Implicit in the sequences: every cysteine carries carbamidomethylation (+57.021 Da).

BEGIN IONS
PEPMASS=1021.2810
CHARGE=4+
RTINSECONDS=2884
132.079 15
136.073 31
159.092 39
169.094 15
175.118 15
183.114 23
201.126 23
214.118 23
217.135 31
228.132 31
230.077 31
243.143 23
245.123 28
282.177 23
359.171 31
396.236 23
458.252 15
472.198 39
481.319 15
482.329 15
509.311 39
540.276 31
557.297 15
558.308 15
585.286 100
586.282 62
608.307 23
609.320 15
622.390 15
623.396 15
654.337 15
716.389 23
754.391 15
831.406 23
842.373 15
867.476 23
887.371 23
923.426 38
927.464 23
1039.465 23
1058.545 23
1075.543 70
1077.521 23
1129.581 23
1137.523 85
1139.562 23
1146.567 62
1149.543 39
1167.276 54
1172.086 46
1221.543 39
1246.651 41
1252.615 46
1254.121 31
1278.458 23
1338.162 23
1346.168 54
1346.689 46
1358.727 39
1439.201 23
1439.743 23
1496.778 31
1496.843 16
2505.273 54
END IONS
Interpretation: LEDNIPALGGLLSVWYNNFLGAQTHLVAPFDQYLHR
How sure: fairly high
Other possibilities: n/a
Formula: C190H281N49O52 | Error: +2.4 ppm | Bond coverage: 9 of 35 | Precursor neutral mass: 4081.095 Da | Residues whose order the peaks leave open: L1-N4, P6-W15, Y16-H25, L26-V27, P29-F30, Q32-H35
Matched peaks: y1 +R (175.12), y5 (716.39), y6 +D (831.41), y8 +PF (1075.54), y9 +A (1146.57), y11 +LV (1358.73), y21²⁺ (1252.62), b4 (472.20), b5 +I (585.29), LGG internal (228.13), imm Y (136.07), imm W (159.09)

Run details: The peptides result from digestion with trypsin. These spectra were measured on TripleTOF 6600+.